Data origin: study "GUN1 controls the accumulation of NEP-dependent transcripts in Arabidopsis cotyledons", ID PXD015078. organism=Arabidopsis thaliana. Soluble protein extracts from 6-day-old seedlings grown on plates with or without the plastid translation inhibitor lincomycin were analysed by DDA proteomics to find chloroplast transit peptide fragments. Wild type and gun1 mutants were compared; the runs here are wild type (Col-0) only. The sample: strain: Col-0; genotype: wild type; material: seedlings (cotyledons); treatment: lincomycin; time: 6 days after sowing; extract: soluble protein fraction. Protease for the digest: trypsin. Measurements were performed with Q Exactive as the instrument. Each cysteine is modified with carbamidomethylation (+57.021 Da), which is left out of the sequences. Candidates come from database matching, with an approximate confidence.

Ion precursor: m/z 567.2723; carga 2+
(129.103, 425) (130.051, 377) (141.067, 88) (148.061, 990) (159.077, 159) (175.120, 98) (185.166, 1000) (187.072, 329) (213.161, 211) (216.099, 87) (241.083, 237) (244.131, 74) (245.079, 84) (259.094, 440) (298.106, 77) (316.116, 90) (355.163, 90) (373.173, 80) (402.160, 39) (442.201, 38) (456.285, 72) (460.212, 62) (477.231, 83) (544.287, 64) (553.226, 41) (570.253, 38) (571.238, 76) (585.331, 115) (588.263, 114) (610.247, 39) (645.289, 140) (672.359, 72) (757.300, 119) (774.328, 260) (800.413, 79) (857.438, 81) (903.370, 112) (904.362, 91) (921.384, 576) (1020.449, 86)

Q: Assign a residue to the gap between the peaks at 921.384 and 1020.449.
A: The observed gap, 99.065, agrees with the residue mass of valine (V), 99.068.

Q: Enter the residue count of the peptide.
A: It has 10 residues.

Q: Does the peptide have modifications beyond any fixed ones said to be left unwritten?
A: The answer is no.

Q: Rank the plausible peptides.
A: LVKDESQGEE (high)

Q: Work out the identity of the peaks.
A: y1-H2O (130.051); y1 (148.061); int(GE-CO) (159.077); a2 (185.166); int(GE) (187.072); b2 (213.161); int(SQ) (216.099); int(KD) (244.131); int(DE) (245.079); y2-H2O (259.094); y3-H2O (316.116); int(KDE-H2O) (355.163); int(KDE) (373.173); b4 (456.285); b5 (585.331); b6 (672.359); b7 (800.413); b8 (857.438); y8-H2O (903.370); y8-NH3 (904.362); y8 (921.384); y9 (1020.449)

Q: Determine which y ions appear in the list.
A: y1, y8 and y9.

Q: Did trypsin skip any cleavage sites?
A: Yes, 1; the enzyme did not cut after K3.

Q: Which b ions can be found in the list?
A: b2, b4, b5, b6, b7 and b8.

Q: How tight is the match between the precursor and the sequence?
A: Since the calculated m/z is 567.2697, the error works out to +4.6 ppm.